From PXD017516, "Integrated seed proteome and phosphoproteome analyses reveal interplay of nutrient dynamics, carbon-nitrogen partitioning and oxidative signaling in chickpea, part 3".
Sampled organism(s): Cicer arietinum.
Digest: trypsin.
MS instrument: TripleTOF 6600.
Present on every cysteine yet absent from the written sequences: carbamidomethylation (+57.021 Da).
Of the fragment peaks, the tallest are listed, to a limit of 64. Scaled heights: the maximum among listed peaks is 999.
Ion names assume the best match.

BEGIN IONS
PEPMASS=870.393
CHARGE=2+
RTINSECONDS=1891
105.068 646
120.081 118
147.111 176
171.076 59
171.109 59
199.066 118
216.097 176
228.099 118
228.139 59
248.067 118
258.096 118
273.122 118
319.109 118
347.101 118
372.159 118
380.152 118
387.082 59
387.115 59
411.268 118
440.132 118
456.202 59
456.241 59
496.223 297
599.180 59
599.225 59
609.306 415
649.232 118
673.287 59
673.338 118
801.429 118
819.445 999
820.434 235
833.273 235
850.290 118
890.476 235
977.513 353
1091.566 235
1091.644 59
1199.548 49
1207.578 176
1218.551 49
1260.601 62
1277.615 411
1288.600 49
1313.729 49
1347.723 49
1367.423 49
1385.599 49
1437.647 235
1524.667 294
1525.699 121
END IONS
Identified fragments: {"147.111": "y1", "216.097": "b2", "248.067": "internal-SC", "347.101": "internal-CAD", "496.223": "y4", "609.306": "y5", "649.232": "b6", "673.338": "internal-PLLSMM", "801.429": "y7-H2O", "819.445": "y7", "833.273": "b8-NH3", "850.290": "b8", "890.476": "y8", "977.513": "y9", "1091.566": "y10", "1260.601": "y12-NH3", "1277.615": "y12", "1437.647": "y13", "1524.667": "y14"}
Peptide call: SQSCADNSAPLLSMMK, probability 99%
Molecular formula: C69H118N20O26S3
Cleavages seen: 10 of 15
Protein: PI-PLC X domain-containing protein At5g67130 (LOC101489369, A0A1S2YYF9)
Position in protein: 291-306
Protein's organism: Cicer arietinum